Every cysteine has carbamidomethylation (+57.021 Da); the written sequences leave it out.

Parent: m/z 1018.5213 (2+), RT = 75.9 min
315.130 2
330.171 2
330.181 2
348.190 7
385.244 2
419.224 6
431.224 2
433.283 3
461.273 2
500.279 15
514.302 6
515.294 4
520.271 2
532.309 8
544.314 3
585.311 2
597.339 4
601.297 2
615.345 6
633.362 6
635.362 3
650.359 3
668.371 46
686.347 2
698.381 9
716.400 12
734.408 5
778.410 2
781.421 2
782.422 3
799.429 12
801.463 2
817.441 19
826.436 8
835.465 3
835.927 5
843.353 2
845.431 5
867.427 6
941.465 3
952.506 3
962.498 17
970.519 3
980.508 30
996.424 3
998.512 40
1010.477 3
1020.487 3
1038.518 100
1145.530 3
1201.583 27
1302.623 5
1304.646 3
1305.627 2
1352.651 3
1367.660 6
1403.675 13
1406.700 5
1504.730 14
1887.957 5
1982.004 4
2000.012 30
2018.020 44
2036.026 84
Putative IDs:
- FSILATTTYPDGTPAPDLR, probability 0.99
Theoretical neutral mass: 2035.0262 Da
Bonds covered: 11 of 18
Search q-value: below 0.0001
Stretches of unproven order: F1-I3, G12-T13, P14-A15, P16-R19
Marked peaks: {"330.181": "b3-18", "348.190": "b3", "385.244": "int. SILA", "461.273": "b4", "500.279": "y4", "514.302": "b5-18", "532.309": "b5", "601.297": "y11^2", "615.345": "b6-18", "633.362": "b6", "650.359": "y6-18", "668.371": "y6", "716.400": "b7-18", "734.408": "b7", "817.441": "b8-18", "826.436": "y8", "835.465": "b8", "835.927": "y16-18^2", "941.465": "y9", "970.519": "a9", "980.508": "b9-18", "998.512": "b9", "1038.518": "y10", "1201.583": "y11", "1302.623": "y12", "1403.675": "y13", "1504.730": "y14", "2036.026": "p"}

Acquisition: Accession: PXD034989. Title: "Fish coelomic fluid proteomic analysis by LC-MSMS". Digestion of the proteins employed trypsin. Which instrument? timsTOF Pro.